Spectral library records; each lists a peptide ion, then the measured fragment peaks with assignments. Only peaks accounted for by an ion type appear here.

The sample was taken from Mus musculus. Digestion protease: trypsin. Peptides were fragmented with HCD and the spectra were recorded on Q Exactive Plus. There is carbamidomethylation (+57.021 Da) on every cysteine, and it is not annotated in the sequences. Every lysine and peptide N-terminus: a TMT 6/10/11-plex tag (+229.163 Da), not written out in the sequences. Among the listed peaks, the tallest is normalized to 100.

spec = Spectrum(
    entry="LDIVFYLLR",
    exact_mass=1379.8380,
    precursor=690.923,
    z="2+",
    ions=[(120.080,38,"imm(F)"),(136.075,73,"imm(Y)"),(158.092,17,"y1-NH3"),(175.118,100,"y1"),(199.179,6,"int LL-CO"),(201.123,3,"int DI-CO"),(213.159,3,"int IV"),(227.174,7,"int LL"),(229.117,8,"int DI"),(230.169,80,"intact tag"),(249.158,4,"int YL-CO"),(271.175,20,"y2-NH3"),(277.153,6,"int YL"),(283.142,7,"int FY-CO"),(288.202,8,"y2"),(311.139,7,"int FY"),(315.258,18,"a1"),(343.252,19,"b1"),(384.259,9,"y3-NH3"),(401.285,6,"y3"),(424.222,7,"int FYL"),(458.279,72,"b2"),(475.254,6,"int DIVF"),(564.345,5,"y4"),(571.363,35,"b3"),(642.436,6,"a4"),(670.430,54,"b4"),(711.414,7,"y5"),(789.498,7,"a5"),(810.485,11,"y6"),(817.497,61,"b5"),(923.566,31,"y7"),(952.562,9,"a6"),(980.560,36,"b6"),(1038.589,16,"y8"),(1093.643,8,"b7")]
)
Match probability: 0.99

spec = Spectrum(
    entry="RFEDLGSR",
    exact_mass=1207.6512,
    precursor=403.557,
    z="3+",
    ions=[(102.055,21,"imm(E)"),(112.087,20,"imm(R-NH3)"),(120.081,42,"imm(F)"),(158.092,43,"y1-NH3"),(175.118,91,"y1"),(193.639,25,"b1++"),(230.169,89,"intact tag"),(245.123,13,"y2-NH3"),(262.150,9,"y2"),(301.161,7,"y3-H2O"),(302.145,14,"y3-NH3"),(319.171,78,"y3"),(331.693,31,"b3++"),(389.207,100,"b4++"),(397.553,12,"precursor-H2O+++"),(432.255,76,"y4"),(445.749,9,"b5++"),(474.260,18,"b6++"),(516.312,31,"b2-NH3"),(547.282,19,"y5"),(645.353,16,"b3-NH3"),(760.380,26,"b4-NH3"),(823.391,8,"y7")]
)
Match probability: 0.99

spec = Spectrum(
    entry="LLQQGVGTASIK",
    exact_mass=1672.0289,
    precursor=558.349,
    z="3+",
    ions=[(101.071,16,"imm(Q)"),(141.065,7,"int GT-H2O"),(158.092,7,"int QG-CO"),(159.076,12,"int GT"),(186.087,7,"int QG"),(230.169,48,"intact tag"),(315.258,10,"a1"),(343.253,31,"b1"),(376.274,100,"y1"),(394.247,6,"y6-H2O++"),(456.337,49,"b2"),(489.358,36,"y2"),(556.402,6,"a3"),(576.390,74,"y3"),(584.395,56,"b3"),(647.427,24,"y4"),(712.453,26,"b4"),(748.474,8,"y5"),(752.448,8,"b5-NH3"),(769.474,77,"b5"),(787.485,16,"y6-H2O"),(805.495,27,"y6"),(840.546,8,"a6"),(868.540,14,"b6"),(925.561,7,"b7")]
)
Match probability: 0.99

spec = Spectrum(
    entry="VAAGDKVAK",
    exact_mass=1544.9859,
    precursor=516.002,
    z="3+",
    ions=[(230.169,100,"intact tag"),(301.242,16,"a1"),(329.237,19,"b1"),(376.274,21,"y1"),(400.274,9,"b2"),(447.311,14,"y2"),(452.322,31,"y4++"),(471.312,12,"b3"),(500.812,6,"b6++"),(538.346,5,"y6++"),(546.380,6,"y3"),(550.344,5,"b7++"),(573.864,9,"y7++"),(585.866,4,"b8++"),(609.383,20,"y8++"),(643.359,17,"b5")]
)
Match probability: 0.99